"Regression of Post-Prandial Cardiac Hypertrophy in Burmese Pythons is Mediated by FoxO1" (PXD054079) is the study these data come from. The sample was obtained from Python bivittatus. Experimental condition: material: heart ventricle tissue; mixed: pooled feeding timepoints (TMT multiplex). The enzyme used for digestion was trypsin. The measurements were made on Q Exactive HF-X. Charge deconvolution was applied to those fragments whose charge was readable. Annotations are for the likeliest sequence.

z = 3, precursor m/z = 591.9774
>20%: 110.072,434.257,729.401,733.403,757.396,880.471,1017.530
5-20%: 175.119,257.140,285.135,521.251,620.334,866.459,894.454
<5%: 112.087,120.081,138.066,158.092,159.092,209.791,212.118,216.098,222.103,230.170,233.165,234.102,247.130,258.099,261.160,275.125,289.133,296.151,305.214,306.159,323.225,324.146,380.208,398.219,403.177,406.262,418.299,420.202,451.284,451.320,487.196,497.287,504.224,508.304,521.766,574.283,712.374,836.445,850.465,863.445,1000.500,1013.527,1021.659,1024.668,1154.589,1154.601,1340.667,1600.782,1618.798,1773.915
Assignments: 175.119: y1 +R, 306.159: y2 +M, 420.202: y3 +N, 521.251: y4 +T, 733.403: y6 +LV, 880.471: y7 +F, 1017.530: y8 +H, 1154.589: y9 +H, 1340.667: y10 +W, 434.257: b1 +[TMTpro]-E, 620.334: b2 +W, 757.396: b3 +H, 894.454: b4 +H, 1154.601: b6 +FL, 158.092: y1-NH3, 289.133: y2-NH3, 403.177: y3-NH3, 504.224: y4-NH3, 863.445: y7-NH3, 1000.500: y8-NH3, 406.262: a1, 729.401: a3, 866.459: a4, 1773.915: precursor, 216.098: internal TN, 233.165: internal FL-CO, 247.130: internal HH-CO, 257.140: internal HF-CO, 261.160: internal FL, 275.125: internal HH, 285.135: internal HF, 296.151: internal WH-CO, 324.146: internal WH, 398.219: internal HFL, 497.287: internal HFLV, 110.072: imm(H), 112.087: imm(R-NH3), 120.081: imm(F), 159.092: imm(W), 305.214: tag ion
Sequence: [TMTpro]-EWHHFLVTNMR
Conf.: 0.99
Mods: a TMTpro tag on the N-terminus | Molecular formula: C75[13C]7H121N21[15N]2O19S | Theoretical neutral mass: 1772.9105 Da | Precursor mass error: -0.1 ppm | Backbone bonds with an ion: 10 of 10 | From protein: Phosphatidylethanolamine-binding protein 1 (PEBP1, A0A9F2RBR8) | Species: Python bivittatus | Precursor neutral mass: 1772.910 Da | Residues whose order the peaks leave open: none